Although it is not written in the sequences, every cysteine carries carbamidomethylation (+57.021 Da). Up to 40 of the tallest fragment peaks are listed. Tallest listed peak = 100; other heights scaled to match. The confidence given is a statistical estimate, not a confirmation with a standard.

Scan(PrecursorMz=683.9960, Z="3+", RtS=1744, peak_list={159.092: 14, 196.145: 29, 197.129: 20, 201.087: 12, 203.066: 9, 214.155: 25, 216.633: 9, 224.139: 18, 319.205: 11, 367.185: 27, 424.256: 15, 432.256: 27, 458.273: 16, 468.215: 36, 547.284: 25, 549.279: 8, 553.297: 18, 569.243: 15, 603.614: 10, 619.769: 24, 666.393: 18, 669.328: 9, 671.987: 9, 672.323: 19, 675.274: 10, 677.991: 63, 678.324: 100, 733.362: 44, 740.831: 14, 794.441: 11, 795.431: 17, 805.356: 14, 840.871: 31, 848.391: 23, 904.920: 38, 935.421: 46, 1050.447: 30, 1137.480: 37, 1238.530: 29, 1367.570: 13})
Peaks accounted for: precursor-17^3+ 678.32, precursor-18^3+ 677.99, y7 935.42, y5 733.36, y15^2+ 904.92, y9 1137.48, y7^2+ 468.22, y14^2+ 840.87, y8 1050.45, y10 1238.53, y5^2+ 367.19, y3 432.26, a2 214.16, y4 547.28, y10^2+ 619.77, y6 848.39, b2-18 224.14, b5-17 553.30, b7-17 795.43, y9^2+ 569.24, b4-17 424.26, imm W 159.09, y12^2+ 740.83, y13^2+ 805.36, y11 1367.57, internal-AE 201.09, b7-18 794.44, y15^3+ 603.61, y3^2+ 216.63, internal-SD 203.07, b10-18^2+ 549.28
Possible sequences:
1) QLKAEIETSDSDWDREK (prob. 0.99)
Modified residues: none
Chemical formula: C86H136N24O34
Monoisotopic mass: 2048.9651 Da
Bond coverage: 13 of 16
Protein: Chaperonin GroEL 1 (groEL1, Q0RRL9)
Species: Frankia alni
Measured neutral mass: 2048.966 Da

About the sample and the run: The biological source of the sample is Frankia alni ACN14a. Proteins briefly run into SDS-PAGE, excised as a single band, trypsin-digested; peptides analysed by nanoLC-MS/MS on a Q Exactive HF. Sample conditions: strain: ACN14a. Peptides were produced with trypsin as the protease.